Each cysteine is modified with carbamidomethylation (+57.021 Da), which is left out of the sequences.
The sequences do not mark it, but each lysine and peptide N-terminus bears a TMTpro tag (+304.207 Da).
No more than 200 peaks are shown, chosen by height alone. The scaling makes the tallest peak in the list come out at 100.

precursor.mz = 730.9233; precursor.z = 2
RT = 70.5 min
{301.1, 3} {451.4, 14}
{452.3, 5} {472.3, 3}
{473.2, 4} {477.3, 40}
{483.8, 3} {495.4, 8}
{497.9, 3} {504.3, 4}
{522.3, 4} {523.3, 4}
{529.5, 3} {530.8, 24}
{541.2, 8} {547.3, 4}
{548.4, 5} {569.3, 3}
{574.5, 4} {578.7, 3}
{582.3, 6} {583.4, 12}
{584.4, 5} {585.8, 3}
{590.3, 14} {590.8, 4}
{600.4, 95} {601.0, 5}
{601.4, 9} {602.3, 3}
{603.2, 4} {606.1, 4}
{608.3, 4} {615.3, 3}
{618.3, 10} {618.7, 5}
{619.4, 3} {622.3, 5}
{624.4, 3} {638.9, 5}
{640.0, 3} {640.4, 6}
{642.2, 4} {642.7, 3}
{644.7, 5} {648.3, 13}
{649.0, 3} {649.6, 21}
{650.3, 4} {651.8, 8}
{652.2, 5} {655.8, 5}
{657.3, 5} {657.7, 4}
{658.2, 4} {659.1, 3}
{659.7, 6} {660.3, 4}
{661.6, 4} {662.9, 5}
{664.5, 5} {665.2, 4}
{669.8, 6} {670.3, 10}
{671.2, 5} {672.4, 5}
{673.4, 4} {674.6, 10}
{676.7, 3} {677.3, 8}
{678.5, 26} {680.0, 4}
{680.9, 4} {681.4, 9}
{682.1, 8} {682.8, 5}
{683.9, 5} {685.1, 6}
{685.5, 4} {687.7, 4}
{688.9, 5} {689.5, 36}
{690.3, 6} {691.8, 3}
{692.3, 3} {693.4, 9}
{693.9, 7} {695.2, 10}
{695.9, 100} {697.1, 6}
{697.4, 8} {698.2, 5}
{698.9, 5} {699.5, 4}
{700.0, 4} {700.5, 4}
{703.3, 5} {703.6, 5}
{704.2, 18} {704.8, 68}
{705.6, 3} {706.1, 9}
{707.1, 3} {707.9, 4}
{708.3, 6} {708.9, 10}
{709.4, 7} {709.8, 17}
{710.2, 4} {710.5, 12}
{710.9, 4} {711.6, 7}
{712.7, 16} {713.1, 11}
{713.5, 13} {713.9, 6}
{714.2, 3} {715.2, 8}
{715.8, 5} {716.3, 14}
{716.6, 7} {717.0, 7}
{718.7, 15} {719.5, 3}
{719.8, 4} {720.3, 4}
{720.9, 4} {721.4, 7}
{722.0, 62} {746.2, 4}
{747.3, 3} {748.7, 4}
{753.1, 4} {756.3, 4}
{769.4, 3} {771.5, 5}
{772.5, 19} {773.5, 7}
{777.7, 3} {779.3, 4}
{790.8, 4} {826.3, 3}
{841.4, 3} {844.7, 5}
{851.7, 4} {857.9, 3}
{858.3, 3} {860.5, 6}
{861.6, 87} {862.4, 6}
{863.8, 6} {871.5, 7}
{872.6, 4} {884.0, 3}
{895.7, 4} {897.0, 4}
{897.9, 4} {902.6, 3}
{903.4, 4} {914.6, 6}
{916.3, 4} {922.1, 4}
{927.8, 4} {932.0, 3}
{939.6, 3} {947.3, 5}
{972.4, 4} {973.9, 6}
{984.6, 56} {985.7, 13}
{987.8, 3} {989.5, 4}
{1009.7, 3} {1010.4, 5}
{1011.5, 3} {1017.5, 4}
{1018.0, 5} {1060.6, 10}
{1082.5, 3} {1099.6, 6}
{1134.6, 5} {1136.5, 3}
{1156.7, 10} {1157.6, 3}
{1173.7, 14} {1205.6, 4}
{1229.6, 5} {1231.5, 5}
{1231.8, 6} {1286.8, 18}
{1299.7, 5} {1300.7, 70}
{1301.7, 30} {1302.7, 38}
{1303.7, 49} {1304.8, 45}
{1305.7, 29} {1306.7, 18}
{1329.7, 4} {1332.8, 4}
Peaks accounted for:
472.3 y4
600.4 y5 +Q
772.5 y7 +GD
984.6 y9 +LV
1099.6 y10 +D
477.3 b2 +GD
590.3 b3 +L
689.5 b4 +V
861.6 b6 +GD
989.5 b7 +Q
1060.6 b8 +A
1173.7 b9 +L
1286.8 b10 +L
583.4 y5-NH3
697.4 y6-H2O
1156.7 b9-NH3
722.0 parent-H2O++
584.4 y5-NH3 M+1
773.5 y7 M+1
862.4 b6 M+1
985.7 y9 M+1
1157.6 b9-NH3 M+1
Candidate sequences:
1) GDLVGDQALLR (99%)
Modified residues: only the fixed ones
Chemical formula: C57[13C]7H110N16[15N]2O20
Calculated monoisotopic mass: 1459.8319 Da
Error: +0.1 ppm
Share of listed intensity explained: 27%
Cleavages seen: 9 of 10
Protein's organism: Streptomyces formicae

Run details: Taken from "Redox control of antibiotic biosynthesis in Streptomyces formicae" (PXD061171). The sample analysed here came from Streptomyces formicae. Conditions of this sample: material: whole-cell biomass; medium: SFM agar; time: 5 days growth. Digested with trypsin. Fragmentation by CID; spectra measured on Orbitrap Eclipse. MS2 resolution: low (0.5 m/z tolerance).